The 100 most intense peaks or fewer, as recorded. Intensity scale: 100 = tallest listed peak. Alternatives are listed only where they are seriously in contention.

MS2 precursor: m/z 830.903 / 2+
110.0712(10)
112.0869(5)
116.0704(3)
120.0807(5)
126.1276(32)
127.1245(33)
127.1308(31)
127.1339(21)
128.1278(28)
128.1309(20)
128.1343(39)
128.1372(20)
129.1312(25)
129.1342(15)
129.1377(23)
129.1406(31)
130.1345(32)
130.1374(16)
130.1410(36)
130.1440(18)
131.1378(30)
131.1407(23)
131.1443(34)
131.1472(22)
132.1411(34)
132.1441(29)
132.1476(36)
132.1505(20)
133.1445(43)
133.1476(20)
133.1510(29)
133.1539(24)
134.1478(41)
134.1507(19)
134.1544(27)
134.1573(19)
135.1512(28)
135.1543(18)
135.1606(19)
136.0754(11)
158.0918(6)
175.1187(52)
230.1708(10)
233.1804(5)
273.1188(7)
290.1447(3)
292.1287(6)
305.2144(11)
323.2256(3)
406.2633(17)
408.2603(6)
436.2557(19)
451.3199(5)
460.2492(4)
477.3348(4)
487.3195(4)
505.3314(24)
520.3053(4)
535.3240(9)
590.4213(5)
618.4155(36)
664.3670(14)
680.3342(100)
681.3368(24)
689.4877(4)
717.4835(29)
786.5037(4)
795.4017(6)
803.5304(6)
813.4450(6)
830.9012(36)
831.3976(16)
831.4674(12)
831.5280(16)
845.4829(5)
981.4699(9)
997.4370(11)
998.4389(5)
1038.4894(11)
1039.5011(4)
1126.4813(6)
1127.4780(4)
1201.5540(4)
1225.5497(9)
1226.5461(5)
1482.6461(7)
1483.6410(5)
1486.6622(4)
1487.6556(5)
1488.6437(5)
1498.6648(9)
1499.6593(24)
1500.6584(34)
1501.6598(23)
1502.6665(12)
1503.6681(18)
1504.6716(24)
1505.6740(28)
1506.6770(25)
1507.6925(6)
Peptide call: [TMTpro]-MVEMADGYAVDR [secure]
PTMs: a TMTpro tag on the N-terminus; Molecular formula: C64[13C]7H114N16[15N]2O23S2; Calculated mass: 1659.7921 Da; Bonds covered: 9 of 11; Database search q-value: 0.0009; Taxon: Homo sapiens; Termini: one end was not made by the enzyme; Order not shown by the fragments: A5-D6, A9-V10
Annotated peaks: y1 at 175.1187; y2 at 290.1447; y4 at 460.2492; y6 at 680.3342; y9 at 997.4370; y10 at 1126.4813; y11 at 1225.5497; b1 at 436.2557; b2 at 535.3240; b3 at 664.3670; b4 at 795.4017; b6 at 981.4699; b7 at 1038.4894; b8 at 1201.5540; y1-NH3 at 158.0918; y2-NH3 at 273.1188; a1 at 408.2603; precursor 2+ at 830.9012; GYA internal at 292.1287; imm R-NH3 at 112.0869; imm Y at 136.0754; tag ion at 305.2144; reporter ion at 126.1276; reporter ion at 127.1245; reporter ion at 127.1308; reporter ion at 127.1339; reporter ion at 128.1278; reporter ion at 128.1309; reporter ion at 128.1343; reporter ion at 128.1372; reporter ion at 129.1312; reporter ion at 129.1342; reporter ion at 129.1377; reporter ion at 129.1406; reporter ion at 130.1345; reporter ion at 130.1374; reporter ion at 130.1410; reporter ion at 130.1440; reporter ion at 131.1378; reporter ion at 131.1407; reporter ion at 131.1443; reporter ion at 131.1472; reporter ion at 132.1411; reporter ion at 132.1441; reporter ion at 132.1476; reporter ion at 132.1505; reporter ion at 133.1445; reporter ion at 133.1476; reporter ion at 133.1510; reporter ion at 133.1539; reporter ion at 134.1478; reporter ion at 134.1507; reporter ion at 134.1544; reporter ion at 134.1573; reporter ion at 135.1512; reporter ion at 135.1543; reporter ion at 135.1606; y6 M+1 at 681.3368; precursor 2+ M+1 at 831.3976; y9 M+1 at 998.4389; b7 M+1 at 1039.5011; y10 M+1 at 1127.4780; y11 M+1 at 1226.5461

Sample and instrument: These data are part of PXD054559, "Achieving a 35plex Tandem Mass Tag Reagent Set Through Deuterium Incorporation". Derived from Homo sapiens. The peptides come from proteins digested with trypsin. Peptides were fragmented with HCD.